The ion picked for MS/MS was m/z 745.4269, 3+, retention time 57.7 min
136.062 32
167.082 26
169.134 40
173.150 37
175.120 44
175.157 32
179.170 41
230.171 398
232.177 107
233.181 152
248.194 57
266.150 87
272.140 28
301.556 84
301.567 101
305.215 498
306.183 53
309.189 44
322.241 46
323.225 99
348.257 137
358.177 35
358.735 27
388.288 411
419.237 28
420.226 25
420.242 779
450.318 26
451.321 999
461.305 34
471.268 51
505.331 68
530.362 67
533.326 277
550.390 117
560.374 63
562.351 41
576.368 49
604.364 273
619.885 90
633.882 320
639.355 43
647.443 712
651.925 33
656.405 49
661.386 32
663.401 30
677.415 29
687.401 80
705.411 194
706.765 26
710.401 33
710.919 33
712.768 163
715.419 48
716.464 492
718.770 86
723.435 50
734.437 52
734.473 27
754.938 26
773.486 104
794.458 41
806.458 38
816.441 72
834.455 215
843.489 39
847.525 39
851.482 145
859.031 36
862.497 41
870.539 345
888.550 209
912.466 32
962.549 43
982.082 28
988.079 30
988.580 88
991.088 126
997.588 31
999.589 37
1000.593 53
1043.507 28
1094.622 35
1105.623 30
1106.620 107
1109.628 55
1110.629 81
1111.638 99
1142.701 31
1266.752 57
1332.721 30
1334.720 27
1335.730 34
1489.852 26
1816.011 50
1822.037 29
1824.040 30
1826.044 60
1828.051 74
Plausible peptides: {"(+304.21)-DIATEK(+304.21)PGS(+79.97)PVK(+304.21)": "99%"}
PTMs: a TMTpro tag on the N-terminus, a TMTpro tag on K6, phosphorylation on S9 and a TMTpro tag on K12
Calculated mass: 2233.2541 Da
Precursor mass error: +2.1 ppm
Bonds covered: 10 of 11
Organism: Mus musculus
Stretches of unproven order: P7-G8
Fragment ions: [(305.22, "intact tag"), (358.74, "y4-H3PO4^2+"), (420.24, "b1"), (451.32, "y1"), (505.33, "a2"), (530.36, "internal K(+304.21)P"), (533.33, "b2"), (550.39, "y2"), (562.35, "internal EK(+304.21)"), (576.37, "a3"), (604.36, "b3"), (633.88, "b6^2+"), (647.44, "y3"), (651.93, "y7-H3PO4^2+"), (663.40, "internal TEK(+304.21)"), (677.42, "a4"), (687.40, "b4-H2O"), (705.41, "b4"), (710.92, "b8^2+"), (712.77, "prec-H3PO4^3+"), (716.46, "y4-H3PO4"), (734.44, "internal ATEK(+304.21)"), (773.49, "y5-H3PO4"), (806.46, "a5"), (816.44, "b5-H2O"), (834.46, "b5"), (843.49, "b11-H3PO4^2+"), (851.48, "y10^2+"), (859.03, "y11-H3PO4^2+"), (870.54, "y6-H3PO4"), (1266.75, "b6"), (1489.85, "b9-H3PO4")]

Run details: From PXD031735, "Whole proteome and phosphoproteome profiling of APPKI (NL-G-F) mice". The sample originates from Mus musculus. Sample details: material: brain. Proteolytic enzyme: trypsin. Fragmentation: HCD; instrument: Q Exactive HF.